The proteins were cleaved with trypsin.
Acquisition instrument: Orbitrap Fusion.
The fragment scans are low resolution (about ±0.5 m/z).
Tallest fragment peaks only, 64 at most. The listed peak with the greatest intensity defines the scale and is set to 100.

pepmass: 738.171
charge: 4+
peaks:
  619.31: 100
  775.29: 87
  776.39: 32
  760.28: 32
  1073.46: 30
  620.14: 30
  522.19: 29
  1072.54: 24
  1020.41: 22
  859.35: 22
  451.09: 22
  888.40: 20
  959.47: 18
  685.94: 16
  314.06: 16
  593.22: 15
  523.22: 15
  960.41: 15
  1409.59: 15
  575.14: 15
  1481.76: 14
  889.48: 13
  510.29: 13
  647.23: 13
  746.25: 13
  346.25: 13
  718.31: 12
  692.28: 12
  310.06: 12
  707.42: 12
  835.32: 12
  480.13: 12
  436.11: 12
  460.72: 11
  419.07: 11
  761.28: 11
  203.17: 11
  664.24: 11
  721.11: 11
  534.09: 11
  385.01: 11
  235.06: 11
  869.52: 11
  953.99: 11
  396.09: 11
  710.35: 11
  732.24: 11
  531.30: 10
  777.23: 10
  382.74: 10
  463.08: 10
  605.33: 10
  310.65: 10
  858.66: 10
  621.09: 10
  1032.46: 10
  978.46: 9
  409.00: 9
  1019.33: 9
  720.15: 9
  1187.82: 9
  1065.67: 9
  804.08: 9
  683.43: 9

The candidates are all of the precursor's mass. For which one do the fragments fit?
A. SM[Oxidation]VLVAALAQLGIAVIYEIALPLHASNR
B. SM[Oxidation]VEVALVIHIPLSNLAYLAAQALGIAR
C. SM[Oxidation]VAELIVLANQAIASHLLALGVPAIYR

C, which is SM[Oxidation]VAELIVLANQAIASHLLALGVPAIYR. Matched b and y ions stand at 4 for A, 7 for B and 18 for C.

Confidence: 99%
Peak annotations:
  235.06 b2
  310.06 y5(2+)
  451.09 y3
  480.13 y9(2+)
  522.19 y4
  534.09 b5
  619.31 y5
  620.14 y5+i
  647.23 b6
  718.31 y6
  760.28 b7
  761.28 b7+i
  775.29 y7
  776.39 y7+i
  859.35 b8
  888.40 y8
  889.48 y8+i
  953.99 y18(2+)
  959.47 y9
  1072.54 y10
  1409.59 y13